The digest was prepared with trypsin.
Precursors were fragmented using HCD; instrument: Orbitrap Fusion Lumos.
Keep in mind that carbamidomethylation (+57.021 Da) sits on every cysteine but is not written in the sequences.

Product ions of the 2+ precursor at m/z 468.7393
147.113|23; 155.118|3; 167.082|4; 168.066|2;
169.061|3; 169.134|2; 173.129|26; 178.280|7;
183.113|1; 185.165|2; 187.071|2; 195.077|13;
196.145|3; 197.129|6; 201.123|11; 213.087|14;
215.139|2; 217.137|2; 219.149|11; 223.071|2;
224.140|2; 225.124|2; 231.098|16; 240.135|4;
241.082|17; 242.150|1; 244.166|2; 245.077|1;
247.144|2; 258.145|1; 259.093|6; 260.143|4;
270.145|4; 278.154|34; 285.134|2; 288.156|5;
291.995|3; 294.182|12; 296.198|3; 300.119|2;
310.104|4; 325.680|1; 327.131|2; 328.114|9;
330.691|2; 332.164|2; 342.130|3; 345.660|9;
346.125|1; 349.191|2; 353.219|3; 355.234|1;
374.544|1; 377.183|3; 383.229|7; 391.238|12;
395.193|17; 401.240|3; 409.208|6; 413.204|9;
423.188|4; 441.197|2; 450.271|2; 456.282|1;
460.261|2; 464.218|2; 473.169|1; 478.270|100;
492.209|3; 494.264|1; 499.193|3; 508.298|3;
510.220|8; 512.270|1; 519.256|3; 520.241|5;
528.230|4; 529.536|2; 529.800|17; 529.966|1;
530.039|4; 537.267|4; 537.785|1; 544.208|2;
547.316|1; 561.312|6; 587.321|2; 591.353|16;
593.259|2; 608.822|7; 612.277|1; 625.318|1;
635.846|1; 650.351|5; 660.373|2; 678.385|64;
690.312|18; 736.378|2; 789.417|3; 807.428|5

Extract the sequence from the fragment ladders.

The precursor has m/z 468.7393 and charge 2+, which gives a neutral mass of 935.464 Da.

y series (read from the C-terminus; start 19.018, water plus a proton):
y1 147.113: +128.095 = K
y2 278.154: +131.041 = M
y3 391.238: +113.084 = L/I
y4 478.270: +87.032 = S
y5 591.353: +113.083 = L/I
y6 678.385: +87.032 = S
y7 807.428: +129.043 = E
End of the y ladder to MH+: 129.04 = E

b ions, from the N-terminus, starting at a proton (1.007):
b2 259.093: +258.086 = a mass that would fit E + E
b3 346.125: +87.032 = S

The sequence assigned to this spectrum is EESISLMK, and its computed mass is 935.463 Da. The mass differences alone cannot distinguish L from I.

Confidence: 99%
Peak labels: 478.270 -> y4 | 678.385 -> y6 | 278.154 -> y2 | 173.129 -> int. SI-28 | 147.113 -> y1 | 241.082 -> b2-18 | 231.098 -> a2 | 591.353 -> y5 | 391.238 -> y3 | 201.123 -> int. SI | 328.114 -> b3-18 | 259.093 -> b2 | 288.156 -> int. SIS | 807.428 -> y7 | 260.143 -> y2-18 | 270.145 -> int. SIS-18 | 528.230 -> b5-18 | 401.240 -> int. SISL | 789.417 -> y7-18 | 441.197 -> b4-18 | 330.691 -> y6-18^2 | 460.261 -> y4-18 | 660.373 -> y6-18 | 332.164 -> int. SLM | 346.125 -> b3 | 183.113 -> int. SI-18